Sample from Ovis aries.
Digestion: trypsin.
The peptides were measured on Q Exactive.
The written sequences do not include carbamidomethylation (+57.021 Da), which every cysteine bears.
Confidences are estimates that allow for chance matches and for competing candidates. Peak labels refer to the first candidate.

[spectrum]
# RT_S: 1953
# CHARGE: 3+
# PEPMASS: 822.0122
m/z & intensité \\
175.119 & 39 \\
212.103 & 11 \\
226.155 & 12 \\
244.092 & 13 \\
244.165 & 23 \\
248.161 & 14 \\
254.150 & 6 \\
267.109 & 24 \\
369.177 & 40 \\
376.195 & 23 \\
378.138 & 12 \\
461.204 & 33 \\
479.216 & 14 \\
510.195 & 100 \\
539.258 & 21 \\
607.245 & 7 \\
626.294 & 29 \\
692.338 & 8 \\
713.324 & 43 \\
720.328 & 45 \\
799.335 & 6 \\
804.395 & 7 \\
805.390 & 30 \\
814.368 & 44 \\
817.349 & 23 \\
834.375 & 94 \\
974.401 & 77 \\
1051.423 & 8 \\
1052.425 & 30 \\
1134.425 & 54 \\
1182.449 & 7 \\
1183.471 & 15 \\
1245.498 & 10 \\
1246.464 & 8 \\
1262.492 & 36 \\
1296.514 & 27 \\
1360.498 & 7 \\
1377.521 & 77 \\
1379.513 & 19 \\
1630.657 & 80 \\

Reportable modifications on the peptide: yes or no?
Nope.

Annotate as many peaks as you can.
y_1 +R (175.119) | y_3 +SN (376.195) | y_4 +Y (539.258) | y_5 +S (626.294) | y_6 +S (713.324) | y_7 +T (814.368) | y_8 +C (974.401) | y_9 +C (1134.425) | y_10 +Q (1262.492) | y_11 +D (1377.521) | y_14 +PGV (1630.657) | b_2 +HE (267.109) | b_4 +EN (510.195) | b_5 +P (607.245) | b_6 +I (720.328) | b_7 +N (834.375) | y_11-NH3 (1360.498) | b_3-H2O (378.138) | b_7-NH3 (817.349) | a_6 (692.338) | NP internal (212.103) | EN internal (244.092) | PGV internal (254.150) | PGVD internal (369.177)

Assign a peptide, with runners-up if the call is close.
HEENPINPGVDQCCTSSYSNR (near certain)

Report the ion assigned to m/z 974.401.
Ion: y_8. m/z: 974.401. Corresponds to the last 8 residues (CTSSYSNR), charge 1+.

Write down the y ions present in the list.
y1, y3, y4, y5, y6, y7, y8, y9, y10, y11 and y14.